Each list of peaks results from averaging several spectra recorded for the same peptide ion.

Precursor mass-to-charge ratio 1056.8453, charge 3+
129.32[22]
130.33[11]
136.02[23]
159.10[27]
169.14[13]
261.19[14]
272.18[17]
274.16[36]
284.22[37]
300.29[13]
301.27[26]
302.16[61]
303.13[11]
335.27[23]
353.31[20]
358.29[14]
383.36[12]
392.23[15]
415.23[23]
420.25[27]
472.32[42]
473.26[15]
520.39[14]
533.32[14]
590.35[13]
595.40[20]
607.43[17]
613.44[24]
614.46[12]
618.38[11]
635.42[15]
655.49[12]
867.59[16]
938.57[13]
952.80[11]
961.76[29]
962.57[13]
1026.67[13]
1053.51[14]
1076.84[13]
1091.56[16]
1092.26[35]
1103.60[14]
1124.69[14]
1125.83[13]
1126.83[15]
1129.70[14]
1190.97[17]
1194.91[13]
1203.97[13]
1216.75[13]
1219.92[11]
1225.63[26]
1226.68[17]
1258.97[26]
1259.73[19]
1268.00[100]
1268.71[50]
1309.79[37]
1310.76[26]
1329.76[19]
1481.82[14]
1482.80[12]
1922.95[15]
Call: DWLGYPGPTPYPTEIGN(+0.98)GQWASFLHVHK - 95%
Mods: deamidation on N17; Formula: C150H206N36O41; Theoretical neutral mass: 3167.5141 Da; Bond coverage: 16 of 27
Peaks accounted for: 1268.00 (y23^2+), 302.16 (b2), 1268.71 (b23^2+), 472.32 (b4), 284.22 (y2), 1309.79 (y11), 274.16 (a2), 961.76 (y17^2+), 159.10 (imm. W), 1310.76 (y11 13C), 136.02 (imm. Y), 415.23 (b3), 1190.97 (y21^2+), 1091.56 (y19^2+), 867.59 (y7), 635.42 (b5), 473.26 (b4 13C), 1481.82 (y13), 1124.69 (y9), 520.39 (y4), 938.57 (y8), 383.36 (y3), 655.49 (y11^2+), 1482.80 (y13 13C)

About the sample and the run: The sample material stems from Zea mays. Fragmentation | HCD. The fragment scans are low resolution (about ±0.5 m/z).